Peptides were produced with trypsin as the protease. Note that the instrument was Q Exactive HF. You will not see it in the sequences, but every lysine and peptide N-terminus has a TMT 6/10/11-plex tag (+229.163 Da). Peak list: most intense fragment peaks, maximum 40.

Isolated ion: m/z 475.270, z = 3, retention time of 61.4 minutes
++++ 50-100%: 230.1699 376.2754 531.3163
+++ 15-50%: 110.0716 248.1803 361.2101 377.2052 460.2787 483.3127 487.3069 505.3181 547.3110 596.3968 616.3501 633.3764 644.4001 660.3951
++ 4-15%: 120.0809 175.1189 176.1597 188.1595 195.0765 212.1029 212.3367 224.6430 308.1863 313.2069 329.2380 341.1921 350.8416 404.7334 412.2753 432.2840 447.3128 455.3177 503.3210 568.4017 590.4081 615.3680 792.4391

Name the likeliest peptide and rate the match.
{"MVALM(+15.99)QEK": "98%"}

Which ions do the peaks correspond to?
mz,ion
230.1699,tag ion
308.1863,y3-H2O++
361.2101,b1
376.2754,y1
432.2840,a2
460.2787,b2
487.3069,y2-H2O
503.3210,a3
505.3181,y2
531.3163,b3
615.3680,y3-H2O
616.3501,y3-NH3
633.3764,y3
644.4001,b4

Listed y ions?
y1, y2 and y3.